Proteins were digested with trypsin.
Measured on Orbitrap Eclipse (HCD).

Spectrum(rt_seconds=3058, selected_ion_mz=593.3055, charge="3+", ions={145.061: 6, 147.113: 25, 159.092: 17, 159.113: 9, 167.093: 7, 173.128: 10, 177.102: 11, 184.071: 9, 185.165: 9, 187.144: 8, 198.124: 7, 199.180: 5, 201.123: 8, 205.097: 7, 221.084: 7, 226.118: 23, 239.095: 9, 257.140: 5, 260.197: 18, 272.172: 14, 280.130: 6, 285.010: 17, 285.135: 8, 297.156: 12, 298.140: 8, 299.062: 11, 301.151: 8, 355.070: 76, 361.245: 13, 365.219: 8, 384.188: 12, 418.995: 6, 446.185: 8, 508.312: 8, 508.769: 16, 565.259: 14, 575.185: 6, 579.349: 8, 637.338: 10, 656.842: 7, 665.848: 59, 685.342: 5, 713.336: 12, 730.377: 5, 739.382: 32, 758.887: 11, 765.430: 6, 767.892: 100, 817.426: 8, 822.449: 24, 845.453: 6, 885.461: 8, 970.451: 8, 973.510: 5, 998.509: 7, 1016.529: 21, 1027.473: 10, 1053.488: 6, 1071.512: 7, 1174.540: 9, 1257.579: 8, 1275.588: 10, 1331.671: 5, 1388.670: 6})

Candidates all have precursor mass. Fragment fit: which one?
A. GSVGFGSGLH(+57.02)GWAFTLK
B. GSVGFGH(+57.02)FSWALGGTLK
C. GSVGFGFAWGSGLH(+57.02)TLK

(A)
Matching b and y ions: 16 for A, 10 for B and 11 for C.

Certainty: very likely, 90%
Peak identities:
- y1, 147.113
- y2, 260.197
- y3, 361.245
- y4, 508.312
- y5, 579.349
- y6, 765.430
- y7, 822.449
- y8, 1016.529
- y8++, 508.769
- y11++, 637.338
- y12++, 665.848
- y13++, 739.382
- y14++, 767.892
- y15++, 817.426
- b2, 145.061
- b4, 301.151
- y12-H2O++, 656.842
- y13-H2O++, 730.377
- y14-H2O++, 758.887
- b3-H2O, 226.118
- internal GF-CO, 177.102
- internal GF, 205.097
- imm. W, 159.092